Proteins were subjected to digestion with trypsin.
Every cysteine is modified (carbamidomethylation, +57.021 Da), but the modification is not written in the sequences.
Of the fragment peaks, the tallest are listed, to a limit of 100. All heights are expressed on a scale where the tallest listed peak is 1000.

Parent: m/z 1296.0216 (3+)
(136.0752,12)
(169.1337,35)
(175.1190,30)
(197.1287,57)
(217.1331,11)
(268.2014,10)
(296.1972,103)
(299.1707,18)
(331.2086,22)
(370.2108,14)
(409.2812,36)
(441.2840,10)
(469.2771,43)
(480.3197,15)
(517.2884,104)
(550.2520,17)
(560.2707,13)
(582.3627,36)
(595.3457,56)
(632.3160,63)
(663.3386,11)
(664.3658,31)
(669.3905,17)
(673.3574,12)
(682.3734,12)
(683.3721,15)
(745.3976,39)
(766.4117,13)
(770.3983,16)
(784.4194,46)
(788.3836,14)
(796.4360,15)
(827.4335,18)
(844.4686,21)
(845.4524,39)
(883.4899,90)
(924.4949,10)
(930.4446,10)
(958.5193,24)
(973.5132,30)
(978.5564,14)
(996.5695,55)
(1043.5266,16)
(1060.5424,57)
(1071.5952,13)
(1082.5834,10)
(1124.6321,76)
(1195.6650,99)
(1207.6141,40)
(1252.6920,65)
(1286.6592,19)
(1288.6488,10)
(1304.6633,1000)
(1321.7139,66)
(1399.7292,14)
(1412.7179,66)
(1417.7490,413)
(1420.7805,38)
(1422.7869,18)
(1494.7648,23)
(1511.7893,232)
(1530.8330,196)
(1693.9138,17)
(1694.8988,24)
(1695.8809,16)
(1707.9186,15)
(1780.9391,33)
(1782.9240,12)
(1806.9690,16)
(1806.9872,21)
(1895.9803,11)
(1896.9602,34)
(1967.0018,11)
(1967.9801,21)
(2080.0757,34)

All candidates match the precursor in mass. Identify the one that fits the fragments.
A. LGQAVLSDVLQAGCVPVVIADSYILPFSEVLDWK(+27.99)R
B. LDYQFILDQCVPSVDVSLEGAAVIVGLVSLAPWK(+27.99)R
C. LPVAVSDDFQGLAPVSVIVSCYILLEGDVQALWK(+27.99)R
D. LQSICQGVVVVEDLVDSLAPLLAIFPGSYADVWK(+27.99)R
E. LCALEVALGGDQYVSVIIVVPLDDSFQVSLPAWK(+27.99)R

Answer: A

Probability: 0.90
Assigned peaks:
136.08,Y immonium
169.13,int VP-CO
175.12,y1
197.13,int VP
296.20,int VPV
299.17,b3
331.21,y2
370.21,b4
409.28,int PVVI
441.28,a5
469.28,b5
480.32,int PVVIA
517.29,y3
560.27,int PFSEV
582.36,b6
595.35,int PVVIAD
632.32,y4
669.39,b7
673.36,int PFSEVL
745.40,y5
766.41,b8-H2O
784.42,b8
827.43,y6-NH3
844.47,y6
883.49,b9
973.51,y7
978.56,b10-H2O
996.57,b10
1043.53,y8-NH3
1060.54,y8
1124.63,b11
1195.67,b12
1207.61,y9
1252.69,b13
1286.66,y10-H2O
1304.66,y10
1399.73,y11-H2O
1412.72,b14
1417.75,y11
1494.76,b15-NH3
1511.79,b15
1530.83,y12
1693.91,y13
1707.92,b17
1780.94,y14
1806.99,b18
1967.00,y16
2080.08,y17